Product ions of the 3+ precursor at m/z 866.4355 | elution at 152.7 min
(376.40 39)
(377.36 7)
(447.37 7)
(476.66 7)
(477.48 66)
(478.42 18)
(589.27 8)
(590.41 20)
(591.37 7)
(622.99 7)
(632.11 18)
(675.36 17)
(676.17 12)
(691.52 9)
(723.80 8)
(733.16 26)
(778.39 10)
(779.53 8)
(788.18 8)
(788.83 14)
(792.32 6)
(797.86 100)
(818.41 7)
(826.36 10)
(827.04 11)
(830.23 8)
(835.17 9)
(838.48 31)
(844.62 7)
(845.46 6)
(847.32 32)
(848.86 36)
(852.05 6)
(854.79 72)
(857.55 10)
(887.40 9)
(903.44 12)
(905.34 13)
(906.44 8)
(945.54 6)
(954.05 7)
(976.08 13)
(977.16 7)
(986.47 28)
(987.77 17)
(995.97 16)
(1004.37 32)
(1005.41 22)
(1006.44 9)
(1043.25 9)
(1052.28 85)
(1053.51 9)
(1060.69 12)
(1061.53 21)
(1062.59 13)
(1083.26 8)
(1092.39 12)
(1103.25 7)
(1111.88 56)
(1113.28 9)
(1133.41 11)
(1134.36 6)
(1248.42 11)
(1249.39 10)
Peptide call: VESVFETLVEDSPEEESTLTK[+229.1629] (0.99)
PTMs: a TMT 6/10/11-plex tag on K21
Calculated monoisotopic mass: 2596.2846 Da
Bonds covered: 12 of 20
Taxon: Mus musculus
Measured neutral mass: 2596.285 Da
Peak annotations: 376.40 y1+, 377.36 y1+ iso1, 477.48 y2+, 478.42 y2+ iso1, 590.41 y3+, 591.37 y3+ iso1, 632.11 y9++, 675.36 y10++, 691.52 y4+, 733.16 y11++, 778.39 y5+, 792.32 b7+, 797.86 y12++, 847.32 y13++, 887.40 b8-H2O+, 903.44 y14++, 905.34 b8+, 906.44 b8+ iso1, 986.47 b9-H2O+, 1004.37 b18++ or b9+, 1052.28 b19-H2O++, 1083.26 y17-H2O++, 1092.39 y17++, 1111.88 b20++, 1133.41 b10+ or y18-NH3++, 1248.42 b11+, 1249.39 b11+ iso1

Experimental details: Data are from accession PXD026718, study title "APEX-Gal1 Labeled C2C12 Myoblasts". Sampled organism(s): Mus musculus. Sample details: strain: C2C12; material: myoblast cells; treatment: APEX-galectin-1 proximity labeling; extract: streptavidin enrichment of biotinylated proteins. Protease for the digest: trypsin. Mass spectrometer Orbitrap Fusion, fragmentation CID. Fragment m/z values are accurate only to about 0.5.